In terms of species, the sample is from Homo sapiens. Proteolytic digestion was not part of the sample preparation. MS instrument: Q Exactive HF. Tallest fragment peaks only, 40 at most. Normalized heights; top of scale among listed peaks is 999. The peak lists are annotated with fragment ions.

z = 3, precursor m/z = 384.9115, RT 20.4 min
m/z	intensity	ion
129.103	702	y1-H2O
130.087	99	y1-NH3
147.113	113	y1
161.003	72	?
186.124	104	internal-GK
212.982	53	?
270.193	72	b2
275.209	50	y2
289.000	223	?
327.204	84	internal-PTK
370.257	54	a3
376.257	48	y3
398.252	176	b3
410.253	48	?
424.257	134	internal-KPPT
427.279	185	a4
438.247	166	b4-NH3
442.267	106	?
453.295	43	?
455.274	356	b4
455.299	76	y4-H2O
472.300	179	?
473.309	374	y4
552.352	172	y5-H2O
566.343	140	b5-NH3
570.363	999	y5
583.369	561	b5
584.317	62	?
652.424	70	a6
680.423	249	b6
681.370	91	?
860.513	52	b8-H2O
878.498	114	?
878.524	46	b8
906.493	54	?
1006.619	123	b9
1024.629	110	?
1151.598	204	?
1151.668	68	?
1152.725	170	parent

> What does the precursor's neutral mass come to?
Computed: 1151.713 Da. Method: (m/z − 1.00728) × 3.

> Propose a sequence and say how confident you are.
RLQGKPPTKK (confident, 99%)

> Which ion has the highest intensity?
The peak at m/z 570.363 is y5: the last 5 residues (PPTKK), charge 1+.

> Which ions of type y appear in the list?
y1, y2, y3, y4 and y5.